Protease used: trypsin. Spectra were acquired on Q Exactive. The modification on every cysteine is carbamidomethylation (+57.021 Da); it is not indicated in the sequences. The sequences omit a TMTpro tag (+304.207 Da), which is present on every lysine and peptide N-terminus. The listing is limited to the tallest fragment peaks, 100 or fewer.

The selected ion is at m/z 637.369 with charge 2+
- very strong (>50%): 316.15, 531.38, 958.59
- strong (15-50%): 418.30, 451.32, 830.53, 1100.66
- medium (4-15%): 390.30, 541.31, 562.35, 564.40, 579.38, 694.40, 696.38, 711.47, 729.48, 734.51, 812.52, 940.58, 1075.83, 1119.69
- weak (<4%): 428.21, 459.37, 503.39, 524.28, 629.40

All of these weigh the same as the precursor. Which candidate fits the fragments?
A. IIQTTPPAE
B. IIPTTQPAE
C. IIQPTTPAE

Option B: IIPTTQPAE. Matched ions (b and y): 4 for A, 6 for B and 4 for C.

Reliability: 0.98
Labelled peaks:
y3	316.15
a1	390.30
b1	418.30
PTTQ internal	428.21
a2	503.39
b2	531.38
b4-H2O	711.47
b4	729.48
b5-H2O	812.52
b5	830.53
b6-H2O	940.58
b6	958.59